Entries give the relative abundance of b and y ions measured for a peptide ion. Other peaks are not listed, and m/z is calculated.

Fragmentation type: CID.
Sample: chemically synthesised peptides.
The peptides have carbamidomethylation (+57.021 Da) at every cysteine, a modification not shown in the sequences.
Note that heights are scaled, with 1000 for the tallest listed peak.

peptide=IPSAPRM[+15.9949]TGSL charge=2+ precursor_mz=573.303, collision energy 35
mz=1032.514 int=29 y10
mz=1014.504 int=9 b10
mz=935.461 int=155 y9
mz=927.472 int=14 b9
mz=870.450 int=7 b8
mz=848.429 int=52 y8
mz=777.392 int=182 y7
mz=769.403 int=8 b7
mz=680.340 int=8 y6
mz=622.367 int=6 b6
mz=524.238 int=5 y5
mz=516.761 int=1000 y10^2+
mz=507.755 int=141 b10^2+
mz=468.234 int=36 y9^2+
mz=466.266 int=2 b5
mz=464.239 int=10 b9^2+
mz=435.729 int=14 b8^2+
mz=424.718 int=13 y8^2+
mz=389.200 int=48 y7^2+
mz=377.203 int=5 y4
mz=369.213 int=38 b4
mz=298.176 int=20 b3
mz=276.155 int=4 y3
mz=219.134 int=10 y2
mz=211.144 int=29 b2

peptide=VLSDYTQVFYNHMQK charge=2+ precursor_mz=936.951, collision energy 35
mz=1773.827 int=2 y14
mz=1726.789 int=50 b14
mz=1660.742 int=63 y13
mz=1598.731 int=116 b13
mz=1573.710 int=32 y12
mz=1467.690 int=104 b12
mz=1458.683 int=76 y11
mz=1330.631 int=40 b11
mz=1295.620 int=379 y10
mz=1216.589 int=84 b10
mz=1194.572 int=284 y9
mz=1066.514 int=478 y8
mz=1053.525 int=121 b9
mz=967.445 int=1000 y7
mz=906.457 int=431 b8
mz=887.417 int=153 y14^2+
mz=863.898 int=86 b14^2+
mz=830.875 int=745 y13^2+
mz=820.377 int=628 y6
mz=807.388 int=202 b7
mz=799.869 int=12 b13^2+
mz=787.359 int=174 y12^2+
mz=734.349 int=29 b12^2+
mz=729.845 int=345 y11^2+
mz=679.330 int=63 b6
mz=657.314 int=350 y5
mz=597.790 int=19 y9^2+
mz=578.282 int=100 b5
mz=543.271 int=164 y4
mz=484.226 int=2 y7^2+
mz=415.219 int=55 b4
mz=406.212 int=111 y3
mz=300.192 int=8 b3
mz=275.171 int=17 y2

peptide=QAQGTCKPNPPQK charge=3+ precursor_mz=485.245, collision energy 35
mz=968.498 int=4 y8
mz=680.373 int=202 y6
mz=663.335 int=14 y12^2+
mz=654.312 int=31 b12^2+
mz=646.261 int=63 b6
mz=627.817 int=275 y11^2+
mz=590.282 int=6 b11^2+
mz=583.320 int=12 y5
mz=563.787 int=1000 y10^2+
mz=535.277 int=197 y9^2+
mz=484.753 int=15 y8^2+
mz=469.277 int=168 y4
mz=436.208 int=16 b8^2+
mz=404.737 int=60 y7^2+
mz=387.682 int=11 b7^2+
mz=385.183 int=5 b4
mz=372.224 int=9 y3
mz=340.690 int=93 y6^2+
mz=328.162 int=28 b3
mz=200.103 int=34 b2
mz=147.113 int=5 y1

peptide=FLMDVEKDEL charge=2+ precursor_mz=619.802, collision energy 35
mz=1107.503 int=329 b9
mz=1091.529 int=16 y9
mz=978.460 int=880 b8
mz=978.445 int=880 y8
mz=863.433 int=69 b7
mz=847.404 int=380 y7
mz=735.338 int=120 b6
mz=732.377 int=173 y6
mz=633.309 int=261 y5
mz=606.296 int=209 b5
mz=554.255 int=1000 b9^2+
mz=546.268 int=64 y9^2+
mz=507.227 int=133 b4
mz=504.266 int=114 y4
mz=489.734 int=175 b8^2+
mz=489.726 int=175 y8^2+
mz=432.220 int=47 b7^2+
mz=424.206 int=3 y7^2+
mz=392.200 int=84 b3
mz=376.171 int=61 y3
mz=366.692 int=6 y6^2+
mz=317.158 int=5 y5^2+
mz=261.160 int=344 b2
mz=261.145 int=344 y2

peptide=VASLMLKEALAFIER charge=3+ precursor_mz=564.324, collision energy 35
mz=1274.718 int=12 b12
mz=1127.649 int=88 b11
mz=1076.610 int=2 y9
mz=1056.612 int=122 b10
mz=948.515 int=15 y8
mz=943.528 int=223 b9
mz=872.491 int=37 b8
mz=819.472 int=22 y7
mz=796.447 int=113 y14^2+
mz=760.929 int=881 y13^2+
mz=758.926 int=42 b14^2+
mz=748.435 int=158 y6
mz=743.448 int=46 b7
mz=717.413 int=80 y12^2+
mz=694.405 int=182 b13^2+
mz=660.871 int=187 y11^2+
mz=637.862 int=278 b12^2+
mz=635.351 int=1000 y5
mz=615.353 int=190 b6
mz=595.351 int=127 y10^2+
mz=564.328 int=13 b11^2+
mz=564.314 int=13 y4
mz=538.809 int=72 y9^2+
mz=528.810 int=791 b10^2+
mz=502.269 int=206 b5
mz=474.761 int=20 y8^2+
mz=472.268 int=239 b9^2+
mz=436.749 int=34 b8^2+
mz=417.246 int=643 y3
mz=410.240 int=22 y7^2+
mz=374.721 int=90 y6^2+
mz=372.228 int=17 b7^2+
mz=371.229 int=24 b4
mz=318.179 int=152 y5^2+
mz=304.162 int=220 y2
mz=282.661 int=124 y4^2+
mz=258.145 int=22 b3
mz=209.126 int=4 y3^2+
mz=175.119 int=82 y1
mz=171.113 int=28 b2

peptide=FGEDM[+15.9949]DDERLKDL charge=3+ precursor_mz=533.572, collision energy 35
mz=1224.484 int=6 b10
mz=1150.541 int=1 y9
mz=1111.400 int=1 b9
mz=1003.505 int=9 y8
mz=955.299 int=4 b8
mz=888.479 int=21 y7
mz=826.256 int=194 b7
mz=773.452 int=26 y6
mz=734.306 int=100 b12^2+
mz=726.320 int=1000 y12^2+
mz=711.229 int=37 b6
mz=697.809 int=310 y11^2+
mz=676.793 int=64 b11^2+
mz=644.409 int=25 y5
mz=633.288 int=331 y10^2+
mz=612.745 int=12 b10^2+
mz=596.202 int=20 b5
mz=575.774 int=195 y9^2+
mz=556.203 int=2 b9^2+
mz=502.256 int=115 y8^2+
mz=488.308 int=40 y4
mz=449.167 int=65 b4
mz=444.743 int=140 y7^2+
mz=387.229 int=708 y6^2+
mz=375.224 int=55 y3
mz=334.140 int=33 b3
mz=247.129 int=21 y2
mz=205.097 int=76 b2

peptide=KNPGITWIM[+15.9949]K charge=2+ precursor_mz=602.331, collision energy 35
mz=1075.560 int=503 y9
mz=1057.550 int=140 b9
mz=961.518 int=798 y8
mz=910.515 int=66 b8
mz=864.465 int=37 y7
mz=807.443 int=32 y6
mz=797.430 int=69 b7
mz=694.359 int=160 y5
mz=611.351 int=10 b6
mz=593.312 int=1000 y4
mz=538.284 int=190 y9^2+
mz=529.279 int=97 b9^2+
mz=510.303 int=44 b5
mz=481.262 int=111 y8^2+
mz=407.232 int=46 y3
mz=399.219 int=7 b7^2+
mz=397.219 int=14 b4
mz=347.683 int=4 y5^2+
mz=340.198 int=17 b3
mz=306.179 int=2 b6^2+
mz=294.148 int=61 y2
mz=255.655 int=5 b5^2+
mz=243.145 int=71 b2

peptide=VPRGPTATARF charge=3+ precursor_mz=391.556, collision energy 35
mz=820.431 int=1 y8
mz=780.436 int=1 b8
mz=763.410 int=1 y7
mz=679.389 int=49 b7
mz=666.357 int=17 y6
mz=608.352 int=37 b6
mz=565.309 int=102 y5
mz=537.296 int=1000 y10^2+
mz=507.304 int=2 b5
mz=504.291 int=39 b10^2+
mz=494.272 int=258 y4
mz=488.770 int=56 y9^2+
mz=426.240 int=6 b9^2+
mz=410.719 int=9 y8^2+
mz=410.251 int=9 b4
mz=393.224 int=6 y3
mz=382.208 int=55 y7^2+
mz=340.198 int=60 b7^2+
mz=322.187 int=26 y2
mz=304.679 int=69 b6^2+
mz=283.158 int=48 y5^2+
mz=254.156 int=19 b5^2+
mz=247.640 int=125 y4^2+
mz=205.629 int=1 b4^2+
mz=197.128 int=10 b2
mz=197.116 int=10 y3^2+
mz=177.118 int=1 b3^2+
mz=166.086 int=14 y1

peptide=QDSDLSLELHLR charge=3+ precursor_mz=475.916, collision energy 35
mz=888.395 int=20 b8
mz=867.505 int=5 y7
mz=780.473 int=49 y6
mz=759.352 int=27 b7
mz=667.389 int=85 y5
mz=649.341 int=132 y11^2+
mz=646.268 int=117 b6
mz=626.314 int=29 b11^2+
mz=591.828 int=342 y10^2+
mz=559.236 int=83 b5
mz=548.311 int=248 y9^2+
mz=538.346 int=73 y4
mz=490.798 int=525 y8^2+
mz=446.152 int=104 b4
mz=434.256 int=1000 y7^2+
mz=425.262 int=152 y3
mz=390.740 int=437 y6^2+
mz=334.198 int=90 y5^2+
mz=331.125 int=21 b3
mz=288.203 int=80 y2
mz=269.677 int=41 y4^2+
mz=244.093 int=44 b2
mz=213.135 int=24 y3^2+
mz=175.119 int=65 y1

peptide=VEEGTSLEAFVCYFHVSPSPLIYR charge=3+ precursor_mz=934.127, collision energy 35
mz=1638.810 int=3 y13
mz=1632.725 int=8 b14
mz=1485.657 int=9 b13
mz=1478.779 int=15 y12
mz=1351.152 int=19 y23^2+
mz=1322.593 int=35 b12
mz=1315.716 int=70 y11
mz=1313.630 int=47 b23^2+
mz=1286.631 int=698 y22^2+
mz=1232.099 int=24 b22^2+
mz=1222.109 int=355 y21^2+
mz=1193.599 int=165 y20^2+
mz=1175.557 int=36 b21^2+
mz=1168.647 int=26 y10
mz=1162.563 int=50 b11
mz=1143.075 int=669 y19^2+
mz=1099.559 int=416 y18^2+
mz=1070.488 int=17 b19^2+
mz=1063.494 int=50 b10
mz=1043.017 int=1000 y17^2+
mz=1031.588 int=70 y9
mz=1026.972 int=32 b18^2+
mz=978.495 int=530 y16^2+
mz=978.446 int=530 b17^2+
mz=942.977 int=168 y15^2+
mz=916.426 int=575 b9
mz=885.396 int=45 b15^2+
mz=869.443 int=314 y14^2+
mz=845.488 int=243 y7
mz=845.389 int=243 b8
mz=819.909 int=342 y13^2+
mz=748.435 int=30 y6
mz=739.893 int=79 y12^2+
mz=716.346 int=81 b7
mz=661.403 int=42 y5
mz=658.362 int=64 y11^2+
mz=603.262 int=29 b6
mz=584.827 int=132 y10^2+
mz=564.350 int=11 y4
mz=516.298 int=24 y9^2+
mz=516.230 int=24 b5
mz=451.266 int=18 y3
mz=423.248 int=11 y7^2+
mz=415.182 int=20 b4
mz=358.161 int=34 b3
mz=338.182 int=15 y2
mz=331.205 int=12 y5^2+

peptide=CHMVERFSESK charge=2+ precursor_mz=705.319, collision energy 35
mz=1263.525 int=144 b10
mz=1249.599 int=3 y10
mz=1176.492 int=1000 b9
mz=1112.541 int=866 y9
mz=1047.450 int=145 b8
mz=981.500 int=632 y8
mz=960.418 int=160 b7
mz=882.432 int=407 y7
mz=813.349 int=154 b6
mz=753.389 int=344 y6
mz=657.248 int=281 b5
mz=632.266 int=662 b10^2+
mz=625.303 int=392 y10^2+
mz=597.288 int=206 y5
mz=588.750 int=377 b9^2+
mz=556.774 int=93 y9^2+
mz=528.206 int=209 b4
mz=491.254 int=6 y8^2+
mz=480.713 int=39 b7^2+
mz=450.219 int=95 y4
mz=429.137 int=432 b3
mz=407.178 int=16 b6^2+
mz=377.198 int=10 y6^2+
mz=363.187 int=41 y3
mz=329.128 int=36 b5^2+
mz=299.148 int=55 y5^2+
mz=298.097 int=737 b2
mz=234.145 int=240 y2

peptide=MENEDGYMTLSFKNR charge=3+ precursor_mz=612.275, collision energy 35
mz=1460.684 int=1 y12
mz=1418.560 int=1 b12
mz=1216.614 int=3 y10
mz=1159.593 int=1 y9
mz=1071.376 int=2 b9
mz=996.530 int=6 y8
mz=970.328 int=4 b8
mz=865.489 int=13 y7
mz=852.388 int=311 y14^2+
mz=839.288 int=4 b7
mz=830.853 int=2 b14^2+
mz=787.867 int=1000 y13^2+
mz=764.441 int=11 y6
mz=730.846 int=108 y12^2+
mz=676.224 int=3 b6
mz=666.324 int=162 y11^2+
mz=651.357 int=25 y5
mz=619.203 int=4 b5
mz=608.811 int=1 y10^2+
mz=580.300 int=29 y9^2+
mz=564.325 int=13 y4
mz=504.176 int=23 b4
mz=498.768 int=32 y8^2+
mz=433.248 int=17 y7^2+
mz=417.257 int=11 y3
mz=382.724 int=6 y6^2+
mz=375.133 int=15 b3
mz=326.182 int=9 y5^2+
mz=289.162 int=10 y2
mz=261.090 int=82 b2
mz=209.132 int=1 y3^2+
mz=175.119 int=2 y1

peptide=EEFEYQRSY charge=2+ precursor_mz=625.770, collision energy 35
mz=1121.490 int=2 y8
mz=1069.458 int=75 b8
mz=992.447 int=330 y7
mz=982.427 int=158 b7
mz=845.379 int=305 y6
mz=826.325 int=107 b6
mz=716.336 int=1000 y5
mz=698.267 int=110 b5
mz=561.249 int=9 y8^2+
mz=553.273 int=775 y4
mz=535.233 int=341 b8^2+
mz=535.203 int=341 b4
mz=496.727 int=408 y7^2+
mz=491.717 int=40 b7^2+
mz=425.214 int=908 y3
mz=423.193 int=15 y6^2+
mz=406.161 int=69 b3
mz=277.140 int=411 y4^2+
mz=269.113 int=281 y2
mz=259.092 int=113 b2
mz=182.081 int=50 y1

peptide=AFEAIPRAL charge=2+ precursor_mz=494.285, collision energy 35
mz=916.525 int=1 y8
mz=856.468 int=10 b8
mz=785.430 int=12 b7
mz=769.457 int=144 y7
mz=640.414 int=183 y6
mz=629.329 int=9 b6
mz=569.377 int=152 y5
mz=532.277 int=614 b5
mz=458.766 int=20 y8^2+
mz=456.293 int=1000 y4
mz=428.737 int=31 b8^2+
mz=419.193 int=206 b4
mz=393.219 int=3 b7^2+
mz=385.232 int=67 y7^2+
mz=359.240 int=13 y3
mz=348.155 int=83 b3
mz=285.192 int=1 y5^2+
mz=219.113 int=115 b2
mz=203.139 int=4 y2